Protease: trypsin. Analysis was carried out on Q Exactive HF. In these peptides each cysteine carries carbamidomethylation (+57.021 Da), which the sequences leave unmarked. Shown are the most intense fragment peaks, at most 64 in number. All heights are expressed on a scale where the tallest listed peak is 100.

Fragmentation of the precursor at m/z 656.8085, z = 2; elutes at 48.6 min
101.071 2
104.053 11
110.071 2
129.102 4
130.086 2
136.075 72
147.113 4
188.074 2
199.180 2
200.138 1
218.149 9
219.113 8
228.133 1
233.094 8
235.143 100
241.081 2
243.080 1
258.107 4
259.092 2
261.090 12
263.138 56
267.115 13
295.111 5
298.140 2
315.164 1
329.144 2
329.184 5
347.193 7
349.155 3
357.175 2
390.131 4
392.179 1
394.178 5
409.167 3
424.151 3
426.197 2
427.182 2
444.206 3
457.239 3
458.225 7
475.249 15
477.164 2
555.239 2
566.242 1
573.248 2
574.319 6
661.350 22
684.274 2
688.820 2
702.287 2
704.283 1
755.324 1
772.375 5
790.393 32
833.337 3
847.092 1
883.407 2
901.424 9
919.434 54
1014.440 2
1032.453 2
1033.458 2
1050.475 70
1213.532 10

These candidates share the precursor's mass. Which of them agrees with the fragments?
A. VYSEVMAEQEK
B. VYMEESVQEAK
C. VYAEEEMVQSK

(B)
b and y ions that find a matching peak: 4 for A, 12 for B and 4 for C.

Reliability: 0.99
Labelled peaks: y1 147.113, y2 218.149, y3 347.193, y4 475.249, y5 574.319, y6 661.350, y7 790.393, y8 919.434, y9 1050.475, y10 1213.532, b2 263.138, b3 394.178, y1-H2O 129.102, y1-NH3 130.086, y2-H2O 200.138, y3-H2O 329.184, y4-H2O 457.239, y4-NH3 458.225, y7-H2O 772.375, y8-H2O 901.424, a2 235.143, int. VQ 228.133, int. ME-CO 233.094, int. EE-H2O 241.081, int. ME-H2O 243.080, int. QE 258.107, int. EE 259.092, int. ME 261.090, int. YM-CO 267.115, int. YM 295.111, int. SVQ 315.164, int. QEA 329.144, int. VQE 357.175, int. MEE 390.131, int. YME 424.151, int. ESVQ 444.206, int. MEES 477.164, immonium Q 101.071, immonium M 104.053, immonium Y 136.075